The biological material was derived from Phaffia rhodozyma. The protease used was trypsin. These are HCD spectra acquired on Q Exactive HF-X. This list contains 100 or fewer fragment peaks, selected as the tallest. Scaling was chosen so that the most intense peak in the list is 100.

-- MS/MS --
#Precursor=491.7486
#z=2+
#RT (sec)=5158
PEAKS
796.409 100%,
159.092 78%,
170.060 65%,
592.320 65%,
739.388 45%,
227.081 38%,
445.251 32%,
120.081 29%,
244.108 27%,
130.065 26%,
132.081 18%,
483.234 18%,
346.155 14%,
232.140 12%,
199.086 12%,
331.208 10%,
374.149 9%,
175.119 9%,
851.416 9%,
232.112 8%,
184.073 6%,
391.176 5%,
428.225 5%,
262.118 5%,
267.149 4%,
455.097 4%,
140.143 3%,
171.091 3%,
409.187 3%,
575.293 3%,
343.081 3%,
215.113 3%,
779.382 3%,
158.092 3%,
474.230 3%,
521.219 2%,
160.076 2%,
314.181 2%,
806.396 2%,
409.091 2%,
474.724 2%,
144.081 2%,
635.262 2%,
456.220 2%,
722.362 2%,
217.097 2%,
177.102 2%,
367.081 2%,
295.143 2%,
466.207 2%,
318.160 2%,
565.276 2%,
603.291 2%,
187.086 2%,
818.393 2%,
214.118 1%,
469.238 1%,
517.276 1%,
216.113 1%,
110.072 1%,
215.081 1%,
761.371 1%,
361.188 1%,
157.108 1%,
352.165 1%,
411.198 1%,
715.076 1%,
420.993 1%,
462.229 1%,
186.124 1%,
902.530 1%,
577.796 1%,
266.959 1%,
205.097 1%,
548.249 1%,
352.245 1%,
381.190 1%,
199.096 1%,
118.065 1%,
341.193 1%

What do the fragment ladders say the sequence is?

A neutral mass of 981.483 Da follows from the precursor at m/z 491.7486 with charge 2+.

Start at 19.018 (water plus a proton) and follow the y series from the C-terminus:
y1 175.119: +156.101 = R
y2 232.140: +57.021 = G
y3 331.208: +99.068 = V
y4 445.251: +114.043 = N
y5 592.320: +147.069 = F
y6 739.388: +147.068 = F
y7 796.409: +57.021 = G
Going from the last y ion to the whole peptide (MH+): 186.08 = W

b series, N-terminal end first, starting from the mass of a proton (1.007):
b2 244.108: +243.101 = maybe D + Q, or E + N, or G + W; order not shown
b3 391.176: +147.068 = F

The spectrum matches WGFFNVGR, whose calculated mass is 981.482 Da.

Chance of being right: 0.99
Matched peaks: {"imm F": 120.08, "y1-H2O+": 157.11, "y1-NH3+": 158.09, "imm W": 159.09, "y1+": 175.12, "int GF-CO": 177.10, "int NV-CO": 186.12, "int GF": 205.10, "int NV": 214.12, "y2-NH3+": 215.11, "a2+": 216.11, "y2+": 232.14, "b2+": 244.11, "int FN": 262.12, "int FF-CO": 267.15, "int FF": 295.14, "y3-NH3+": 314.18, "y3+": 331.21, "int GFF": 352.17, "int FNV": 361.19, "b3+": 391.18, "int FFN": 409.19, "y4-NH3+": 428.23, "y4+": 445.25, "int GFFN": 466.21, "precursor-NH3++": 483.23, "y5-NH3+": 575.29, "y5+": 592.32, "b5-NH3+": 635.26, "y6-NH3+": 722.36, "y6+": 739.39, "y7-NH3+": 779.38, "y7+": 796.41}